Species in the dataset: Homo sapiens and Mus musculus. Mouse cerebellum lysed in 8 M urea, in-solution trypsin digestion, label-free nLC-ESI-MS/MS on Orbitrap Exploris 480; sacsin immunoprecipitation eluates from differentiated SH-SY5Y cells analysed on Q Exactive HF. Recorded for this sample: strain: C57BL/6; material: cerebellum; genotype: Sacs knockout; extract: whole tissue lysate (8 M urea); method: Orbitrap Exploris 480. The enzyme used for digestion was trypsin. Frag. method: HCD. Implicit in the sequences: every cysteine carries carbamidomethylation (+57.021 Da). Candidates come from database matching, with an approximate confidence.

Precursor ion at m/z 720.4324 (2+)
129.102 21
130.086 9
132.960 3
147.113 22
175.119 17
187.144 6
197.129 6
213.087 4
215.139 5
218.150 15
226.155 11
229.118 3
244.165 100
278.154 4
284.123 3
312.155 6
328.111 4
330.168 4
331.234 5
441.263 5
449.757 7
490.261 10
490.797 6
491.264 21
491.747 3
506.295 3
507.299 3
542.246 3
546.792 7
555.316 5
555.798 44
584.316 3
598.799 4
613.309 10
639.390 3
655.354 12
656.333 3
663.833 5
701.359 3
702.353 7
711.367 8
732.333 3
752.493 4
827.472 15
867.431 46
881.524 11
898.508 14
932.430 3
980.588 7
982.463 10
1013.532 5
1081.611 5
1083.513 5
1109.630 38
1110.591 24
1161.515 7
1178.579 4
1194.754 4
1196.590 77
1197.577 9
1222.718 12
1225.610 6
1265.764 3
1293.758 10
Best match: LRQQLIEVEIAK (confident, 99%)
Mods: none | Elemental formula: C64H114N18O19 | Calculated mass: 1438.8508 Da | Precursor error: -0.4 ppm | Matched intensity: 23% | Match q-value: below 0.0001
Matched peaks:
129.102 21 y1-H2O
130.086 9 y1-NH3
132.960 3 unknown
147.113 22 y1
175.119 17 unknown
187.144 6 unknown
197.129 6 unknown
213.087 4 unknown
215.139 5 unknown
218.150 15 y2
226.155 11 unknown
229.118 3 unknown
244.165 100 unknown
278.154 4 unknown
284.123 3 unknown
312.155 6 unknown
328.111 4 unknown
330.168 4 unknown
331.234 5 y3
441.263 5 b7++
449.757 7 unknown
490.261 10 unknown
490.797 6 b8++
491.264 21 unknown
491.747 3 unknown
506.295 3 unknown
507.299 3 unknown
542.246 3 unknown
546.792 7 unknown
555.316 5 b9++
555.798 44 unknown
584.316 3 unknown
598.799 4 unknown
613.309 10 unknown
639.390 3 b5
655.354 12 unknown
656.333 3 unknown
663.833 5 unknown
701.359 3 unknown
702.353 7 unknown
711.367 8 unknown
732.333 3 unknown
752.493 4 unknown
827.472 15 unknown
867.431 46 unknown
881.524 11 b7
898.508 14 unknown
932.430 3 unknown
980.588 7 b8
982.463 10 unknown
1013.532 5 unknown
1081.611 5 unknown
1083.513 5 unknown
1109.630 38 b9
1110.591 24 unknown
1161.515 7 unknown
1178.579 4 unknown
1194.754 4 unknown
1196.590 77 unknown
1197.577 9 unknown
1222.718 12 b10
1225.610 6 unknown
1265.764 3 a11
1293.758 10 b11